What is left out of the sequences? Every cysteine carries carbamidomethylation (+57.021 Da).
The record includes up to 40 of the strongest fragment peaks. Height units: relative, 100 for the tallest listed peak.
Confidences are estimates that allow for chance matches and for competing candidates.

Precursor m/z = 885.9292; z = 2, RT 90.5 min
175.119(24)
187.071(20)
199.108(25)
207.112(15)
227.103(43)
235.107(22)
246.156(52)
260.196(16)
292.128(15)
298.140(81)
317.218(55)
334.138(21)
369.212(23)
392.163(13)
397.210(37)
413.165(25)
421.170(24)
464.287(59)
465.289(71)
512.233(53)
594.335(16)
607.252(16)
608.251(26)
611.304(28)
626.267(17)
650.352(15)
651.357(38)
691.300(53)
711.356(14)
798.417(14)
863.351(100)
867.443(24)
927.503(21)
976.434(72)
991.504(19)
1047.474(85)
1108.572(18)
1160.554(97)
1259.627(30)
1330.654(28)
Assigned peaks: y1 +R = 175.12 | y2 +A = 246.16 | y6 = 691.30 | y8 +GD = 863.35 | y9 +I = 976.43 | y10 +A = 1047.47 | y11 +L = 1160.55 | y12 +V = 1259.63 | y13 +A = 1330.65 | b5 = 512.23 | b6 +V = 611.30 | int. DA = 187.07 | int. PE-CO = 199.11 | int. PE = 227.10 | int. PEA = 298.14 | int. PEAV = 397.21 | int. DPEA = 413.17
First choice: VDPEAVLAIGDSENDAR
Probability: 0.99
Alternatives: none found
Chemical formula: C73H119N21O30
Theoretical neutral mass: 1769.8432 Da
Precursor error: +0.4 ppm
Matched intensity: 60%
Bonds covered: 9 of 16
Organism: Cupriavidus metallidurans
Observed mass: 1769.844 Da
Stretches of unproven order: V1-E4, G10-D11, S12-D15

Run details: Sample origin: Cupriavidus metallidurans CH34. Recorded for this sample: medium: Tris-buffered mineral salt medium with sodium gluconate. The proteins underwent trypsin digestion. Note that the data were acquired on Orbitrap Exploris 480 with HCD fragmentation.